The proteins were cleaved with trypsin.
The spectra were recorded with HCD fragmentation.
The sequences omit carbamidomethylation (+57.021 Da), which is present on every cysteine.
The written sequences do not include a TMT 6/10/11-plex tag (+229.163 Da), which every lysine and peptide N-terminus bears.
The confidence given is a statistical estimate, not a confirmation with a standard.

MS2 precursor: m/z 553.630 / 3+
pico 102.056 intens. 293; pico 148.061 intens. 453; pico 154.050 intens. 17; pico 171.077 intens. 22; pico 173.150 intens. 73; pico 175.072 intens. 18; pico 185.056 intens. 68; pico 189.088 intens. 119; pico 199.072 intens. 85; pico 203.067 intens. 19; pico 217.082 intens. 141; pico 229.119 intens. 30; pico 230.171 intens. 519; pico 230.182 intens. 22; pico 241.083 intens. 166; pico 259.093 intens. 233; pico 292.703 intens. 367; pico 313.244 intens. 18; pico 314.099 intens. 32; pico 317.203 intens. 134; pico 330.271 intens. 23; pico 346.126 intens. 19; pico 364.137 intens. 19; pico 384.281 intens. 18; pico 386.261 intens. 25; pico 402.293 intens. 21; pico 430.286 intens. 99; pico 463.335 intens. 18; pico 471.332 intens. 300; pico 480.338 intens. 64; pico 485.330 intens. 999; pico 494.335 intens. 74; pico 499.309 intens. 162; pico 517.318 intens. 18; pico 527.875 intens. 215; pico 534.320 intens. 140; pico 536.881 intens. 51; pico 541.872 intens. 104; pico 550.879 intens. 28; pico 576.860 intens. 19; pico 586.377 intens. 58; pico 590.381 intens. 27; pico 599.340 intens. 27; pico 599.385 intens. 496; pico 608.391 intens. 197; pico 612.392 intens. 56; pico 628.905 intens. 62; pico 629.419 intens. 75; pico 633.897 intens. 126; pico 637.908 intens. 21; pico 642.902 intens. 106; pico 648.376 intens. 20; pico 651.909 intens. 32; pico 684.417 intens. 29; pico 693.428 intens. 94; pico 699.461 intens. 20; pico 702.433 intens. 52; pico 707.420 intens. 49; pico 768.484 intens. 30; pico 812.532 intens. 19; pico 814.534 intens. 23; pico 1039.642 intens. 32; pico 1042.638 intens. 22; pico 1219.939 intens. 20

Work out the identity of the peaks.
148.061,y1+ +E
364.137,y3+ +SE
317.203,b1+ +S
430.286,b2+ +I
534.320,b5++ +S(+79.97)LK
648.376,b7++ +LD
259.093,y2-H2O+
346.126,y3-H2O+
499.309,b3-H3PO4+
612.392,b4-H3PO4+
485.330,b5-H3PO4++
541.872,b6-H3PO4++
599.385,b7-H3PO4++
642.902,b8-H3PO4++
707.420,b9-H3PO4++
402.293,a2+
175.072,internal DS-CO
185.056,internal DS-H2O
189.088,internal SE-CO
199.072,internal SE-H2O
203.067,internal DS
217.082,internal SE
229.119,internal LD
586.377,internal KLD
699.461,internal LKLD
102.056,imm(E)
230.171,intact tag

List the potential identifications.
SIS(+79.97)LKLDSEE, probability 99%

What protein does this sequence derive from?
Membrane-associated phosphatidylinositol transfer protein 1 (Pitpnm1, O35954), residues 1234 to 1243.

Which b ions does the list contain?
b1, b2, b5 and b7.

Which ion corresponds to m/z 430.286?
m/z 430.286, ion b2+, the first 2 residues (SI), charge 1+.